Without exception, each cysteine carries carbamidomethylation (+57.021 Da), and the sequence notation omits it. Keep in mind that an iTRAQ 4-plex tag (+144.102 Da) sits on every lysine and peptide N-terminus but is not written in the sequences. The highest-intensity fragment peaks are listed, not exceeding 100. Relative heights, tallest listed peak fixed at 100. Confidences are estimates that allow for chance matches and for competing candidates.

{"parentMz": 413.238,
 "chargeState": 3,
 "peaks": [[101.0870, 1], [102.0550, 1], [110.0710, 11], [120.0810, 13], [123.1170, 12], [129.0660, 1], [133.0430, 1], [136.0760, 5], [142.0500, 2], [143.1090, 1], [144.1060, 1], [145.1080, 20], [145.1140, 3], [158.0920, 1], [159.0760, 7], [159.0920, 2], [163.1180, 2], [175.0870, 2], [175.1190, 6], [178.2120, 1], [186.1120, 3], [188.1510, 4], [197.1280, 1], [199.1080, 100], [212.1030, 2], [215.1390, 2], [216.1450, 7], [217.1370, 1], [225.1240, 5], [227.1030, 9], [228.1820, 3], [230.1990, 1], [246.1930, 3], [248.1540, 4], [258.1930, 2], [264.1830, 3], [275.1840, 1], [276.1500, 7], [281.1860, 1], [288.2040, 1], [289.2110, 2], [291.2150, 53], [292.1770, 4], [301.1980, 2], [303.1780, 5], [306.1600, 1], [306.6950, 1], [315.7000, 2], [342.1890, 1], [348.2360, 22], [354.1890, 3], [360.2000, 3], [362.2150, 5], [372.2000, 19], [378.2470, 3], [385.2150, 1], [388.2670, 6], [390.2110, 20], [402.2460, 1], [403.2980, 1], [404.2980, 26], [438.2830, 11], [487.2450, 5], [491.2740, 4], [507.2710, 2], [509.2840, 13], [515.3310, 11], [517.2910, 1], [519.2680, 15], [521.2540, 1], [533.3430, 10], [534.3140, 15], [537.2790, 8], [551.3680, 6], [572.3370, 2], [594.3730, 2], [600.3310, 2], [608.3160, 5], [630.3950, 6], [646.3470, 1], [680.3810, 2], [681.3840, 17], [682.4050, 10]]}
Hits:
- ASSFAPEIK, probability 99%
Modifications: only the fixed ones | Chemical formula: C51[13C]6H92N12[15N]2O16 | Monoisotopic mass: 1236.6958 Da | Bonds covered: 8 of 8 | Taxon: Mus musculus
Fragment assignments:
  291.22 y1
  404.30 y2
  533.34 y3
  630.40 y4
  315.70 y4^2
  216.15 b1
  303.18 b2
  390.21 b3
  537.28 b4
  608.32 b5
  515.33 y3-18
  306.70 y4-18^2
  372.20 b3-18
  519.27 b4-18
  188.15 a1
  275.18 a2
  362.22 a3
  509.28 a4
  102.06 Imm-E
  120.08 Imm-F
  145.11 intact tag

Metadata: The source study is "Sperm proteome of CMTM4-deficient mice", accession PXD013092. Sample organism: Mus musculus. The sample: material: sperm; itraq mix: Cmtm4 knockout and wild type. Protease: trypsin. Measurements were performed with Q Exactive as the instrument.